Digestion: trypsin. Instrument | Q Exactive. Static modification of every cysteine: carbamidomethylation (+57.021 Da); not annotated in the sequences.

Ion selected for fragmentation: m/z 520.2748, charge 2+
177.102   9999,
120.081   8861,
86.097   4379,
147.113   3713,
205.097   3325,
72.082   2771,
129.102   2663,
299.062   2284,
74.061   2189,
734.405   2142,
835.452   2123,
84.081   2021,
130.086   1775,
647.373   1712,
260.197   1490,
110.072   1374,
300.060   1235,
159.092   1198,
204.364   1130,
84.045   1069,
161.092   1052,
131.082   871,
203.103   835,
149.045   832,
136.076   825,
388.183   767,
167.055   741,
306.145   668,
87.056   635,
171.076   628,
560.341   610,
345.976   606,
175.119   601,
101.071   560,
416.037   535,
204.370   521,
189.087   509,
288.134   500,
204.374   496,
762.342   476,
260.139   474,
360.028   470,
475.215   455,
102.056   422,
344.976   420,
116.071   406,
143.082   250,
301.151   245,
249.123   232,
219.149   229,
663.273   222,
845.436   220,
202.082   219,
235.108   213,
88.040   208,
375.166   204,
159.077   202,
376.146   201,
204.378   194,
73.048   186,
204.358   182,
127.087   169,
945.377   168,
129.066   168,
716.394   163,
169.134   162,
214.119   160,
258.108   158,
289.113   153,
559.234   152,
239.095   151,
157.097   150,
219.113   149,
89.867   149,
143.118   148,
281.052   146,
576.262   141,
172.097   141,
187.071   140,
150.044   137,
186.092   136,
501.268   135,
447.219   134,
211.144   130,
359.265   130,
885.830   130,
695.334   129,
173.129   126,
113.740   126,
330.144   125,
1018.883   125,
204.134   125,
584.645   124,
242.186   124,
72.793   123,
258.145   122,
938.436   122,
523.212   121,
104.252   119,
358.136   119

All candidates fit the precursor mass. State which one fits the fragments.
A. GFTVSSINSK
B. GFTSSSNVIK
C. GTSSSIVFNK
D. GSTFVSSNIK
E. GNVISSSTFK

B

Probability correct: 0.99
Peaks accounted for: 72.082 Imm-V | 74.061 Imm-T | 84.081 Imm-K-NH3 | 86.097 Imm-L/I | 87.056 Imm-N | 120.081 Imm-F | 129.102 y1-H2O | 130.086 y1-NH3 | 147.113 y1 | 161.092 internal TS-CO | 171.076 internal TS-H2O | 177.102 a2 | 189.087 internal TS | 202.082 internal SN | 205.097 b2 | 214.119 internal NV | 242.186 y2-H2O | 249.123 internal FT | 260.197 y2 | 288.134 b3-H2O | 289.113 internal SSN | 301.151 internal SNV | 306.145 b3 | 359.265 y3 | 375.166 b4-H2O | 376.146 internal SSSN | 388.183 internal SSNV | 560.341 y5 | 647.373 y6 | 663.273 b7-H2O | 716.394 y7-H2O | 734.405 y7 | 762.342 b8-H2O | 835.452 y8